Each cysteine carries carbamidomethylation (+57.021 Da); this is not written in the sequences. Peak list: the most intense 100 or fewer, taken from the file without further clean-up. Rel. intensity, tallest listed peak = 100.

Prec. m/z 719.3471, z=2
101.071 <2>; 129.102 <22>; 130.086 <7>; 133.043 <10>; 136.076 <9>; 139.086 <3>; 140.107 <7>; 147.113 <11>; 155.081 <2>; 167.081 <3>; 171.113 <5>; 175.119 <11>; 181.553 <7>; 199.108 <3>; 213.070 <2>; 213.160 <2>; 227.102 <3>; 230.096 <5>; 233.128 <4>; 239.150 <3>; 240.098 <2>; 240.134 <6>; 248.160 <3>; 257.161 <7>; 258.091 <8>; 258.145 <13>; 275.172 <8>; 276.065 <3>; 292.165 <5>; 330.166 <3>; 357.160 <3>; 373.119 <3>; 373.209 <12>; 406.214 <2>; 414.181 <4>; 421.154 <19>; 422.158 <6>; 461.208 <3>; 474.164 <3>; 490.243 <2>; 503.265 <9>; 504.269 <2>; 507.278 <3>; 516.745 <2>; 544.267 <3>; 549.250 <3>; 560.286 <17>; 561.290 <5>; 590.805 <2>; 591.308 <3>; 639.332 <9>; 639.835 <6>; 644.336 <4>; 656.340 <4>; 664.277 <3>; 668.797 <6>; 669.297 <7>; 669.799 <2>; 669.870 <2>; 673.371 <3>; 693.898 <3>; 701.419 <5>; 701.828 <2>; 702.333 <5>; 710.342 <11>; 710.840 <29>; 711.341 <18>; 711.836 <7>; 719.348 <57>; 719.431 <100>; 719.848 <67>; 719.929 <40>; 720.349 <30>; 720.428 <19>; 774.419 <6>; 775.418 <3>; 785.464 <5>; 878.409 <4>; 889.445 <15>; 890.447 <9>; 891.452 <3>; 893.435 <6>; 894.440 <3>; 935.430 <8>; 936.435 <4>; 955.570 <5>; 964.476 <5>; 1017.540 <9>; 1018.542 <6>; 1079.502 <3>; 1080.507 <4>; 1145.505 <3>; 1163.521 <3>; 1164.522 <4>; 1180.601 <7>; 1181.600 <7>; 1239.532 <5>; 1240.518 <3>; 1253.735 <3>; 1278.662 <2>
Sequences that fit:
1. CPYKDTLGPMQK	99%
PTMs: only the fixed ones
Mass error: +0.3 ppm
Intensity explained: 62%
Bonds covered: 11 of 11
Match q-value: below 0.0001
Protein match: Eukaryotic translation initiation factor 3 subunit G (EIF3G, O75821)
Taxon: Homo sapiens
Residues the ladder does not order: none
Matched peaks:
imm. Q	101.071
y1-H2O+	129.102
y1-NH3+	130.086
a1+	133.043
imm. Y	136.076
y1+	147.113
int(GP)	155.081
int(LG)	171.113
a2+	230.096
y2-H2O+	257.161
b2+	258.091
y2-NH3+	258.145
y2+	275.172
int(YK)	292.165
int(DTL)	330.166
int(PMQ)	357.160
y3+	406.214
int(GPMQ)	414.181
b3+	421.154
b3+ M+1	422.158
y4+	503.265
y4+ M+1	504.269
b9++	516.745
b4+	549.250
y5+	560.286
y5+ M+1	561.290
y10++	590.805
y10++ M+1	591.308
y11++	639.332
y11++ M+1	639.835
y6-NH3+	656.340
b5+	664.277
y6+	673.371
precursor-H2O++	710.342
precursor-NH3++	710.840
precursor-NH3++ M+1	711.341
precursor-NH3++ M+2	711.836
precursor++	719.348
precursor++ M+1	719.848
precursor++ M+2	720.349
y7+	774.419
y7+ M+1	775.418
b7+	878.409
y8+	889.445
y8+ M+1	890.447
y8+ M+2	891.452
b8+	935.430
b8+ M+1	936.435
y9+	1017.540
y9+ M+1	1018.542
b10-H2O+	1145.505
b10+	1163.521
b10+ M+1	1164.522
y10+	1180.601
y10+ M+1	1181.600

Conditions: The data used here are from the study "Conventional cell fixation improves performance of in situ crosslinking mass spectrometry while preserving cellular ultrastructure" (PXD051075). Organisms in this study: Escherichia coli and Homo sapiens. Conditions of this sample: strain: A549; material: cells; treatment: 4% formaldehyde fixation; dose: 1 mM labeling reagent; time: 30 min labeling; medium: Ham's F-12K with 10% FBS. Digest: trypsin. For these measurements the instrument was Orbitrap Eclipse and fragmentation was done by HCD.